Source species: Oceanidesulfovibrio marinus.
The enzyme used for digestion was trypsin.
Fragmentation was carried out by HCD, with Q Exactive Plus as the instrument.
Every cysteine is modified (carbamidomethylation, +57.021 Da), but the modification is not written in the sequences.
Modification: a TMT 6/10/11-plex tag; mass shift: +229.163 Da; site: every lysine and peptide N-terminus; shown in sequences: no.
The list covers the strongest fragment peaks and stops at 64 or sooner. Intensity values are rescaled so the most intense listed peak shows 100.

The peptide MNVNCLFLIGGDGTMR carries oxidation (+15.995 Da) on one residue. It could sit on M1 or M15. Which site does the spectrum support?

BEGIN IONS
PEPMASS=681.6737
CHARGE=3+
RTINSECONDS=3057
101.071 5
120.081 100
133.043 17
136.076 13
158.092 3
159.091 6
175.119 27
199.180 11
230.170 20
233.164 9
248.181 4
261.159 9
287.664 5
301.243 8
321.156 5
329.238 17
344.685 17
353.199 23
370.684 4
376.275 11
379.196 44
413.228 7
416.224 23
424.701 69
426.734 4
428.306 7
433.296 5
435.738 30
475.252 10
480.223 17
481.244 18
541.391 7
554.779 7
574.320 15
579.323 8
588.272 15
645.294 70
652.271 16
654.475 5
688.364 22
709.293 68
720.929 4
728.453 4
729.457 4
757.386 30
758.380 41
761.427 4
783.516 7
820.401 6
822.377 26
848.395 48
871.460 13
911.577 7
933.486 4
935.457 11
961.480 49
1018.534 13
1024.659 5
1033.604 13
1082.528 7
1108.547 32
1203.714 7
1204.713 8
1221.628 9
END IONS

Looking at y7 at 709.293, b5 at 848.395 and b6 at 961.480, the match is with M15, not with M1. The answer is M15, corresponding to MNVNCLFLIGGDGTM(+15.99)R.

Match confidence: 0.99
Fragment annotation:
y1 175.119
y4 480.223
y6 652.271
y7 709.293
y8 822.377
y9 935.457
y10 1082.528
b2 475.252
b3 574.320
b4 688.364
b5 848.395
b6 961.480
b7 1108.547
b8 1221.628
y1-NH3 158.092
y4-CH4SO 416.224
y6-CH4SO 588.272
y7-CH4SO 645.294
y8-CH4SO 758.380
y9-CH4SO 871.460
y10-CH4SO 1018.534
a5 820.401
a6 933.486
int. LF-CO 233.164
int. LF 261.159
imm. F 120.081
imm. C(cam) 133.043
intact tag 230.170
Probably co-isolated: VVLLEQLYR [z=2] - b2 428.306, b3 541.391, y4 579.323, b4 654.475, b5 783.516, b6 911.577, b7 1024.659, y8 1033.604